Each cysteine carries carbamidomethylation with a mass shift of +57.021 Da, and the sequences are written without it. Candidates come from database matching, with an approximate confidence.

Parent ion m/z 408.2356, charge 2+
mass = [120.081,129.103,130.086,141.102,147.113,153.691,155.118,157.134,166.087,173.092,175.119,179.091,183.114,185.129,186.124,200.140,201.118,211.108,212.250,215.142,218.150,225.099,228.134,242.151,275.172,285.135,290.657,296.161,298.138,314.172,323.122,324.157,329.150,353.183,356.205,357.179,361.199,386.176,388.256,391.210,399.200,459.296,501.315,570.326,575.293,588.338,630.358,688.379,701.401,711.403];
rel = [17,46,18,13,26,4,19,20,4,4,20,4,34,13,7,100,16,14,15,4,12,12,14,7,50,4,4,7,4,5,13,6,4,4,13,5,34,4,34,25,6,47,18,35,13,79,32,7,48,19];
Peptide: NLEALGAK (near certain)
Modified residues: none; Precursor mass error: +2.2 ppm; Bond coverage: 6 of 7; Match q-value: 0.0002; Protein: Uncharacterized protein (BruAb1_1836, Q57B34); Position in protein: 11-18; Protein's organism: Brucella abortus; Neutral mass: 814.457 Da
Fragment assignments:
y1 147.113
y2 218.150
y3 275.172
y4 388.256
y5 459.296
y6 588.338
b2 228.134
b3 357.179
y1-H2O 129.103
y1-NH3 130.086
y6-H2O 570.326
b2-NH3 211.108
a2 200.140
int. AL-CO 157.134
int. AL 185.129
int. ALG 242.151
int. LEA-H2O 296.161
int. LEA 314.172

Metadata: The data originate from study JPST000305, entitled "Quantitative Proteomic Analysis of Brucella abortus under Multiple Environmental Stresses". Sampled organism(s): Brucella abortus. Sample details: strain: 104-M; material: cells. The digesting enzyme was trypsin. The data come from Q Exactive.